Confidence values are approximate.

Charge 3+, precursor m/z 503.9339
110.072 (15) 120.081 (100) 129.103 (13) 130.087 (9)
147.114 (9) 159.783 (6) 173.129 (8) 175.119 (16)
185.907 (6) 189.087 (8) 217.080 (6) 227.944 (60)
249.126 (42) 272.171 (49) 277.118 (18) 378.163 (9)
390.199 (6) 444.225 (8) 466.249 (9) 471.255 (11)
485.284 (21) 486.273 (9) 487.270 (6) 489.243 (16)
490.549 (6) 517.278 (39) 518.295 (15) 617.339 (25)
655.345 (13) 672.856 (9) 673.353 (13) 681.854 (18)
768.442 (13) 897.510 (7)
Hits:
1. FETVHQIHKQDK	0.99
Mods: none
Formula: C67H104N20O20
Calculated monoisotopic mass: 1508.7736 Da
Error: +4.2 ppm
Cleavages seen: 9 of 11
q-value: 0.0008
Measured neutral mass: 1508.780 Da
What each peak is: 110.072 -> imm. H; 120.081 -> imm. F; 129.103 -> y1-18; 130.087 -> y1-17; 147.114 -> y1; 249.126 -> a2; 277.118 -> b2; 378.163 -> b3; 390.199 -> y3; 517.278 -> y8^2; 518.295 -> y4; 617.339 -> y10^2; 655.345 -> y5; 672.856 -> y11-18^2; 673.353 -> y11-17^2; 681.854 -> y11^2; 768.442 -> y6

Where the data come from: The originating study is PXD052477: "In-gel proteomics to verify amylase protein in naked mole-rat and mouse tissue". Species listed for the study: Mus musculus and Heterocephalus glaber. Recorded for this sample: extract: in-gel tryptic digest. Enzymatic digestion was performed using trypsin. The spectra come from Orbitrap Exploris 480, and fragmentation was by HCD.